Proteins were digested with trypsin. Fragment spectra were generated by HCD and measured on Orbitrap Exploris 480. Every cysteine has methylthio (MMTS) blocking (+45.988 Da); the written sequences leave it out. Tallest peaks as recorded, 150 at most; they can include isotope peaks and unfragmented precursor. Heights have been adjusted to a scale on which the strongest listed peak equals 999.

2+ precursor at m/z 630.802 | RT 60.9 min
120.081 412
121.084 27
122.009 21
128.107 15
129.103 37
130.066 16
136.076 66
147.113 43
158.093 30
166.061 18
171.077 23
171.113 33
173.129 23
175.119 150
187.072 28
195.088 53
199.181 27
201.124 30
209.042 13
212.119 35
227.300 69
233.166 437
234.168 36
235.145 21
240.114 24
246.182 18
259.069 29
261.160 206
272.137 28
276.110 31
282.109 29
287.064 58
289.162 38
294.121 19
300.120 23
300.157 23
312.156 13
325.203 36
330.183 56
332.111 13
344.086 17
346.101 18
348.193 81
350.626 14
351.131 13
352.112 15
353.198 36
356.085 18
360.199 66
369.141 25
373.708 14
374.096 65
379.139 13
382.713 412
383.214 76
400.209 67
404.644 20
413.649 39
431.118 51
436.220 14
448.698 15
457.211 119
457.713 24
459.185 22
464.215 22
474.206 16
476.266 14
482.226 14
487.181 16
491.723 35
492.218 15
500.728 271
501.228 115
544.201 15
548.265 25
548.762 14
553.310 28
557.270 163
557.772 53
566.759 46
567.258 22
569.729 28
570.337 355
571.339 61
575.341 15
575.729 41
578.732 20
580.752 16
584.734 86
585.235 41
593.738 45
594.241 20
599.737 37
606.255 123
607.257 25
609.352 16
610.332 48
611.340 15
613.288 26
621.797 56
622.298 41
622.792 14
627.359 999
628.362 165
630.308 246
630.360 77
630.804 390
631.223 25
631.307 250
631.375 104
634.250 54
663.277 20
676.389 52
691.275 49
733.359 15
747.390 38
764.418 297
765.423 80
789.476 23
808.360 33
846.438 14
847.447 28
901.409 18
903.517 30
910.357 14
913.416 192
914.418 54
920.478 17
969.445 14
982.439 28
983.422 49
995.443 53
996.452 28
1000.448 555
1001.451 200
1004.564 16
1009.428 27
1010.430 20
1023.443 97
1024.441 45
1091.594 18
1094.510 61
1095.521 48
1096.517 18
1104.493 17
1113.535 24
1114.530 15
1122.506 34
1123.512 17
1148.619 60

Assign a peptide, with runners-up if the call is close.
FLSCHGPLANR, probability 99%

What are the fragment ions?
175.119	y1+
289.162	y2+
360.199	y3+
570.337	y5+
627.359	y6+
764.418	y7+
382.713	y7++
913.416	y8+
457.211	y8++
1000.448	y9+
500.728	y9++
1113.535	y10+
557.270	y10++
261.160	b2+
348.193	b3+
634.250	b5+
691.275	b6+
901.409	b8+
158.093	y1-NH3+
272.137	y2-NH3+
553.310	y5-NH3+
610.332	y6-NH3+
747.390	y7-NH3+
448.698	y8-NH3++
982.439	y9-H2O+
983.422	y9-NH3+
491.723	y9-H2O++
492.218	y9-NH3++
548.265	y10-H2O++
330.183	b3-H2O+
233.166	a2+
606.255	a5+
663.277	a6+
621.797	precursor-H2O++
630.804	precursor++
173.129	int. LS-CO
195.088	int. HG
201.124	int. LS
259.069	int. CH-CO
287.064	int. CH
344.086	int. CHG
356.085	int. SCH-H2O
374.096	int. SCH
431.118	int. SCHG
487.181	int. LSCH
120.081	imm F
121.084	imm F iso1
234.168	a2+ iso1
383.214	y7++ iso1
457.713	y8++ iso1
501.228	y9++ iso1
548.762	y10-H2O++ iso1
557.772	y10++ iso1
571.339	y5+ iso1
607.257	a5+ iso1
611.340	y6-NH3+ iso1
622.298	precursor-H2O++ iso1
628.362	y6+ iso1
631.307	precursor++ iso1
765.423	y7+ iso1
914.418	y8+ iso1
1001.451	y9+ iso1
1114.530	y10+ iso1

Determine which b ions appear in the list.
b2, b3, b5, b6 and b8.

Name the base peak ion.
Peak at m/z 627.359, assigned y6+: the last 6 residues (GPLANR), charge 1+.

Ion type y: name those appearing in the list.
y1, y2, y3, y5, y6, y7, y8, y9 and y10.